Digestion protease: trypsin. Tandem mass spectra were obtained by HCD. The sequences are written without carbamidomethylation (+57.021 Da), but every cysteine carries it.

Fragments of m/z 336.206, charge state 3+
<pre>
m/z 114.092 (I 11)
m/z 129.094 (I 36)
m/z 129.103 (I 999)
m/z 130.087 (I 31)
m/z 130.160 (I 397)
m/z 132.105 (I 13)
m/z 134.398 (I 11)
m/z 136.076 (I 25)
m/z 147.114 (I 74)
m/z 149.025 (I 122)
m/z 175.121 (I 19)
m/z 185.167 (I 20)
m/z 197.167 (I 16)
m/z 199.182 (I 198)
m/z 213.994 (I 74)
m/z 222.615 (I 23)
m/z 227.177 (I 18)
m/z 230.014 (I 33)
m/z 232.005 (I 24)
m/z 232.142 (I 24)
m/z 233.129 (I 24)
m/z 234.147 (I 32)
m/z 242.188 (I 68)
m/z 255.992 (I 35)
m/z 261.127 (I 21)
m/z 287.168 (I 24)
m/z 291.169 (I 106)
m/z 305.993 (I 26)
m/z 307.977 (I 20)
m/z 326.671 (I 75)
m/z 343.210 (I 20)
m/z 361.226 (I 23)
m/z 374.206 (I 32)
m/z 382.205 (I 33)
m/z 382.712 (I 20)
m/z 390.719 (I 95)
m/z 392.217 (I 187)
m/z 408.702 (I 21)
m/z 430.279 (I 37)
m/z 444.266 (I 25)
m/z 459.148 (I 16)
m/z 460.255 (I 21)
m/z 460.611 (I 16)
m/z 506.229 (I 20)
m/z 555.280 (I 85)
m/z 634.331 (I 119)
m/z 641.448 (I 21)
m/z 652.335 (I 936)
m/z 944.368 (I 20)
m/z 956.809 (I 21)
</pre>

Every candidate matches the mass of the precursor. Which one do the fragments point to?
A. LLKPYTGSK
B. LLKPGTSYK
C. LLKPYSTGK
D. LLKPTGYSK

Final answer: A, LLKPYTGSK. Matches (b and y ions) = 9 for A, 6 for B, 7 for C and 7 for D.

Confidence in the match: almost certain
Annotated peaks:
| m/z | ion |
|---|---|
| 129.10 | y1-H2O |
| 652.34 | y6 |
| 199.18 | a2 |
| 392.22 | y4 |
| 291.17 | y3 |
| 390.72 | y7^2 |
| 555.28 | y5 |
| 326.67 | y6^2 |
| 147.11 | y1 |
| 242.19 | int LK |
| 382.21 | y7-NH3^2 |
| 374.21 | y4-H2O |
| 234.15 | y2 |
| 130.09 | y1-NH3 |
| 136.08 | Y immonium |
| 233.13 | int PY-CO |
| 261.13 | int PY |
| 506.23 | int PYTGS |
| 227.18 | b2 |